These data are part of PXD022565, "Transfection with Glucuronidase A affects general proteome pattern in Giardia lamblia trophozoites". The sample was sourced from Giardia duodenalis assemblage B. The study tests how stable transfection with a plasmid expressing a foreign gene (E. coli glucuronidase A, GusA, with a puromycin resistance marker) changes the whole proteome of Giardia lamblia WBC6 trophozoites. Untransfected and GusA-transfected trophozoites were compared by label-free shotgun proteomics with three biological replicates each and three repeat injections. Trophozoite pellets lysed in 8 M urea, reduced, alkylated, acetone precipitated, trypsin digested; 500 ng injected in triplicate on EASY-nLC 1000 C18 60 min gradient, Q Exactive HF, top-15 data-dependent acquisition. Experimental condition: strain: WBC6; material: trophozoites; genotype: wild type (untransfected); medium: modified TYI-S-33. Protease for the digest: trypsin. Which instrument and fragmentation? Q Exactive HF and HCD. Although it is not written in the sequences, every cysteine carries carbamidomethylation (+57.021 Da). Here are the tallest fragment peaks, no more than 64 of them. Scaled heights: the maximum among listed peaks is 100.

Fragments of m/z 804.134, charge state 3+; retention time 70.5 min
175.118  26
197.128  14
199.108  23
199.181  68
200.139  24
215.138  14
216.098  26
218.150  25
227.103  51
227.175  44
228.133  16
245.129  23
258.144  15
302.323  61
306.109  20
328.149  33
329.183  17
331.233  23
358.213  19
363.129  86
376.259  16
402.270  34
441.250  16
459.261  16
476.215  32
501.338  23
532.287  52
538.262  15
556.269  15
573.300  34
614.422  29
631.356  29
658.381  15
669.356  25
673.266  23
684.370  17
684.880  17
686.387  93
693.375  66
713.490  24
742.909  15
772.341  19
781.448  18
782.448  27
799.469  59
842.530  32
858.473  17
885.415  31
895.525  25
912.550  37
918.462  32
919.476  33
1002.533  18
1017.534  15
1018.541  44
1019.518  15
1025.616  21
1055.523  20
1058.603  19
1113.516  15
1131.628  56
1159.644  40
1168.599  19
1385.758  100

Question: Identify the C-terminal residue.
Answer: Lysine, symbol K.

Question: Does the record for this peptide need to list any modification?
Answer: No, none.

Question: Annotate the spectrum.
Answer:
| m/z | ion |
|---|---|
| 218.150 | y2 |
| 331.233 | y3 |
| 402.270 | y4 |
| 501.338 | y5 |
| 614.422 | y6 |
| 713.490 | y7 |
| 842.530 | y8 |
| 1058.603 | y10 |
| 1159.644 | y11 |
| 1385.758 | y13 |
| 693.375 | y13^2 |
| 227.175 | b2 |
| 799.469 | b7 |
| 912.550 | b8 |
| 200.139 | y2-18 |
| 684.370 | y13-18^2 |
| 781.448 | b7-18 |
| 782.448 | b7-17 |
| 895.525 | b8-17 |
| 199.181 | a2 |
| 328.149 | int. PET |
| 329.183 | int. LTN |
| 358.213 | int. LPF |
| 459.261 | int. PFLT |
| 573.300 | int. PFLTN |
| 673.266 | int. PETSEE |
| 686.387 | int. PFLTNI |

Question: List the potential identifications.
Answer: LLPFLTNIIPETSEEVLVALAK (prob. 99%)

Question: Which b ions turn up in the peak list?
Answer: b2, b7 and b8.

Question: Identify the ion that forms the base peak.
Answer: Peak at m/z 1385.758, assigned y13: the last 13 residues (PETSEEVLVALAK), charge 1+.

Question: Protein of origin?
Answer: Protein phosphatase PP2A regulatory subunit A (QR46_1451, A0A132NWW4), residues 50 to 71.

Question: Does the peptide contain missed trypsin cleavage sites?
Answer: It has none.